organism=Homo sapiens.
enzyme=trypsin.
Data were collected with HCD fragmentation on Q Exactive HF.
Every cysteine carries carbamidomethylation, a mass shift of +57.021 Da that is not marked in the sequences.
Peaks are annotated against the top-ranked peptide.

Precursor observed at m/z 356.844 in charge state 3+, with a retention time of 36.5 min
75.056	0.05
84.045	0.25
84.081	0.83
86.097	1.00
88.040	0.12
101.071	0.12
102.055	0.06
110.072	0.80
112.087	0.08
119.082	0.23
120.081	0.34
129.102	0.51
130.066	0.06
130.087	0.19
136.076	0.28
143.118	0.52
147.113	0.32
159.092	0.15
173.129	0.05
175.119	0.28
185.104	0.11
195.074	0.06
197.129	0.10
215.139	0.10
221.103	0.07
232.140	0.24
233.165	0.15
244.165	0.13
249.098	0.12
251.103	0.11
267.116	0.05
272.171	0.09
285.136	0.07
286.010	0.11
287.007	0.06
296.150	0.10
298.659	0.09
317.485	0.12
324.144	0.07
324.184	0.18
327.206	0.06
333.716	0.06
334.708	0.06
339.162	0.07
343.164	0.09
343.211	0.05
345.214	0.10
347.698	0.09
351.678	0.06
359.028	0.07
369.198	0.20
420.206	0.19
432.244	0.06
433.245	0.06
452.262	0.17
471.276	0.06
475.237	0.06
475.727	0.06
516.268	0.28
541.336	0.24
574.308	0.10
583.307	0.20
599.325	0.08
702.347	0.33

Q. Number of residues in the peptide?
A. It contains 8 residues.

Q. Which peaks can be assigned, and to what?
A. immonium H = 110.072; immonium F = 120.081; y5 = 702.347; y4 = 516.268; y1 = 175.119; immonium Q-NH3 = 84.045; y2 = 232.140; y3 = 369.198; y6^2 = 420.206; immonium W = 159.092; immonium Q = 101.071; y3^2 = 185.104; y5-NH3^2 = 343.164; immonium R-NH3 = 112.087; y7-NH3^2 = 475.727; y5^2 = 351.678

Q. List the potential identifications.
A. TQHWFHGR
Assignment confidence: firm
Not ruled out: nothing close

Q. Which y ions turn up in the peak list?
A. y1, y2, y3, y4, y5 and y6.